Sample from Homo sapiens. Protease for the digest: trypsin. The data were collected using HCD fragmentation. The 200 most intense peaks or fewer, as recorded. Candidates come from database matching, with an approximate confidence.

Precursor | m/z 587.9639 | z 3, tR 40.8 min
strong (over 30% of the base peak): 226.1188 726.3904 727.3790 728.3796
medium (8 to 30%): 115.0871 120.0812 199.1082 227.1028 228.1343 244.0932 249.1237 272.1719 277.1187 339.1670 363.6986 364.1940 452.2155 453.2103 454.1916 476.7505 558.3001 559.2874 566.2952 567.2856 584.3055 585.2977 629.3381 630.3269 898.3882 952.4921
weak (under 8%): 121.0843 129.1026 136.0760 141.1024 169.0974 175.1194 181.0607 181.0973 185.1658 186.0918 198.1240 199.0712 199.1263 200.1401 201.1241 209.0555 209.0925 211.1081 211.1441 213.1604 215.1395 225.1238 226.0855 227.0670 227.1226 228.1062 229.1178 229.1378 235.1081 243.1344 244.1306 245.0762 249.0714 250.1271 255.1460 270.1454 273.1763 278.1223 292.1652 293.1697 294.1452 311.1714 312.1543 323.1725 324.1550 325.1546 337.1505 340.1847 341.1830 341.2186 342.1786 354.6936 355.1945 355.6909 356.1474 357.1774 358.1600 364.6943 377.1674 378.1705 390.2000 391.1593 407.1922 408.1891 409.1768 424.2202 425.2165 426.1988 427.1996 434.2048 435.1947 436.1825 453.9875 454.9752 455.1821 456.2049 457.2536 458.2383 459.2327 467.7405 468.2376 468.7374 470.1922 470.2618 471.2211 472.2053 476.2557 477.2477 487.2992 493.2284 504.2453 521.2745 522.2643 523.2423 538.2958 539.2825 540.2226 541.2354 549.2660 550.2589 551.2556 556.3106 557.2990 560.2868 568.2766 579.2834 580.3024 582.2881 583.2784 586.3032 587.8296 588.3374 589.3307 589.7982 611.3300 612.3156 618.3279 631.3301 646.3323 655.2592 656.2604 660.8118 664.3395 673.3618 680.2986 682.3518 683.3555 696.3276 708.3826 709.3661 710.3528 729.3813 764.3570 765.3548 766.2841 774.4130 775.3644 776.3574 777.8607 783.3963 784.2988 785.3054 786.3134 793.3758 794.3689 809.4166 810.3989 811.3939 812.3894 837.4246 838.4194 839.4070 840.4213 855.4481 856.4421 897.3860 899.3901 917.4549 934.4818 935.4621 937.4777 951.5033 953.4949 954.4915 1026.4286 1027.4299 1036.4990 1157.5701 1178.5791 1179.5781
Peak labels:
- 175.1194: y1 +R
- 272.1719: y2 +P
- 457.2536: y4 +GQ
- 558.3001: y5 +T
- 629.3381: y6 +A
- 726.3904: y7 +P
- 363.6986: y7 2+
- 952.4921: y9 +PQ[Deamidated]
- 476.7505: y9 2+
- 1178.5791: y11 +PE
- 589.7982: y11 2+
- 646.3323: y12 2+ +L
- 244.0932: b2 +EN
- 357.1774: b3 +L
- 471.2211: b4 +N
- 584.3055: b5 +L
- 810.3989: b7 +PE
- 1036.4990: b9 +PQ[Deamidated]
- 255.1460: y2-NH3
- 611.3300: y6-H2O
- 612.3156: y6-NH3
- 708.3826: y7-H2O
- 709.3661: y7-NH3
- 354.6936: y7-H2O 2+
- 837.4246: y8-H2O
- 934.4818: y9-H2O
- 935.4621: y9-NH3
- 467.7405: y9-H2O 2+
- 468.2376: y9-NH3 2+
- 226.0855: b2-H2O
- 227.0670: b2-NH3
- 339.1670: b3-H2O
- 453.2103: b4-H2O
- 454.1916: b4-NH3
- 566.2952: b5-H2O
- 793.3758: b7-NH3
- 556.3106: a5
- 582.2881: prec-NH3 3+
- 270.1454: internal PAT
- 324.1550: internal PEP
- 340.1847: internal LPE
- 341.2186: internal LNL
- 342.1786: internal NLN
- 356.1474: internal EPQ[Deamidated]
- 273.1763: y2 isotope
- 355.1945: y7-H2O 2+ isotope
- 468.7374: y9-NH3 2+ isotope
- 477.2477: y9 2+ isotope
- 953.4949: y9 isotope
- 954.4915: y9 2nd isotope
- 1179.5781: y11 isotope
Top candidate: ENLNLPEPQ[Deamidated]PATGQPR
How sure: 0.75
Alternative assignments: ENLNLPEPQPATGQ[Deamidated]PR (0.20)